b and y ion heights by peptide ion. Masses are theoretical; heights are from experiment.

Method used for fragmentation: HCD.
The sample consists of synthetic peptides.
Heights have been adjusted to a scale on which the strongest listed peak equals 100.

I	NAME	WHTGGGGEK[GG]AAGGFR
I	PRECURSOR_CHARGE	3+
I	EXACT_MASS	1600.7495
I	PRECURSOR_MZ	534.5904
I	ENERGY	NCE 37
     Ion m/z  Rel. Int. %   assignment
     507.267          100         y(5)
     578.305           96         y(6)
     324.146           63         b(2)
     436.230           55         y(4)
     175.119           18         y(1)
     782.322           16         b(8)
     425.193            9         b(3)
     379.209            7         y(3)
     532.268            7      y(10)++
     596.258            7         b(6)
     653.279            7         b(7)
     820.442            7         y(7)
     410.725            3       y(7)++
     503.757            3       y(9)++
     539.236            3         b(5)
     560.778            3      y(11)++
     322.187            2         y(2)
     482.215            2         b(4)
     589.289            2      y(12)++
     949.485            2         y(8)
    1063.528            2        y(10)
    1177.571            2        y(12)
     639.813            1      y(13)++
     708.342            1      y(14)++
    1006.506            1         y(9)
    1120.549            1        y(11)
$$$$

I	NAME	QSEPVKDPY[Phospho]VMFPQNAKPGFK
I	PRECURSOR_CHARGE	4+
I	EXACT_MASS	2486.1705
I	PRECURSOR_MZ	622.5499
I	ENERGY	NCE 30
     Ion m/z  Rel. Int. %   assignment
     493.775          100       y(9)++
     568.605           66     y(14)+++
     567.309           36      y(10)++
     448.255           29         y(4)
     986.542           28         y(9)
     761.430           25         y(7)
     715.020           18     y(18)+++
     632.829           13      y(11)++
     647.388           11         y(6)
     852.404           11      y(14)++
     682.363           10      y(12)++
     576.350            8         y(5)
     147.113            7         y(1)
     216.098            7         b(2)
     889.489            7         y(8)
     649.646            6     y(16)+++
     606.948            5     y(15)+++
     345.140            4         b(3)
     562.737            4       b(9)++
     612.271            4      b(10)++
     784.384            4         b(7)
     445.248            3       y(8)++
     787.045            3     y(20)+++
     909.918            3      y(15)++
    1133.610            3        y(10)
     294.181            2         y(2)
     351.203            2         y(3)
     381.219            2       y(7)++
     541.262            2         b(5)
     677.791            2      b(11)++
     682.669            2     y(17)+++
     803.878            2      y(13)++
     751.325            1      b(12)++
    1264.651            1        y(11)
$$$$

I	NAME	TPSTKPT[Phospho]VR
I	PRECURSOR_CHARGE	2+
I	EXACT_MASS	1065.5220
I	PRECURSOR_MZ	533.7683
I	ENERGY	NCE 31
     Ion m/z  Rel. Int. %   assignment
     274.187          100         y(2)
     199.108           77         b(2)
     483.244           77       y(8)++
     868.429           62         y(7)
     175.119           52         y(1)
     515.282           49         b(5)
     552.254           42         y(4)
     286.140           34         b(3)
$$$$

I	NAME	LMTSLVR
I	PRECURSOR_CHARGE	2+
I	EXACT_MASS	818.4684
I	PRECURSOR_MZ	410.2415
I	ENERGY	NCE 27
     Ion m/z  Rel. Int. %   assignment
     575.351          100         y(5)
     706.392           25         y(6)
     474.303           15         y(4)
     245.132           11         b(2)
     175.119            5         y(1)
     387.271            4         y(3)
     274.187            2         y(2)
     346.180            1         b(3)
$$$$

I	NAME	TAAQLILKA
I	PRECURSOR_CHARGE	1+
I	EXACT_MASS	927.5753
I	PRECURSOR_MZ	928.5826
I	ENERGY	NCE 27
     Ion m/z  Rel. Int. %   assignment
     598.356          100         b(6)
     485.272           95         b(5)
     711.440           44         b(7)
     372.188           29         b(4)
     444.318           18         y(4)
     557.402            9         y(5)
     839.535            8         b(8)
     218.150            7         y(2)
     331.234            7         y(3)
     685.461            6         y(6)
     756.498            6         y(7)
     173.092            3         b(2)
     244.129            3         b(3)
$$$$

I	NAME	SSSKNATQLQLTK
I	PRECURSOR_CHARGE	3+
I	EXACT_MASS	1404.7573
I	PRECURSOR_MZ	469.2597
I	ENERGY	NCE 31
     Ion m/z  Rel. Int. %   assignment
     602.387          100         y(5)
     730.446           60         y(6)
     147.113           57         y(1)
     248.160           55         y(2)
     361.245           45         y(3)
     175.071           44         b(2)
     489.303           43         y(4)
     575.278           39         b(6)
     831.493           23         y(7)
    1016.573           23         y(9)
     616.354           22      y(11)++
     504.241           19         b(5)
     804.385           19         b(8)
     676.326           15         b(7)
     902.531           14         y(8)
     659.870           10      y(12)++
     301.697            8       y(5)++
     630.333            8      b(12)++
     338.667            6       b(7)++
     390.198            5         b(4)
     572.838            5      y(10)++
$$$$

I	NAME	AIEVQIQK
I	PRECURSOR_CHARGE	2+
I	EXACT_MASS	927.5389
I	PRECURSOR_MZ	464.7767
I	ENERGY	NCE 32
     Ion m/z  Rel. Int. %   assignment
     744.425          100         y(6)
     185.128           53         b(2)
     615.382           35         y(5)
     388.255           30         y(3)
     275.171           28         y(2)
     147.113           22         y(1)
     516.314           19         y(4)
     314.171           11         b(3)
     857.509            2         y(7)
     413.239            1         b(4)
     429.258            1       y(7)++
     541.298            1         b(5)
     654.382            1         b(6)
$$$$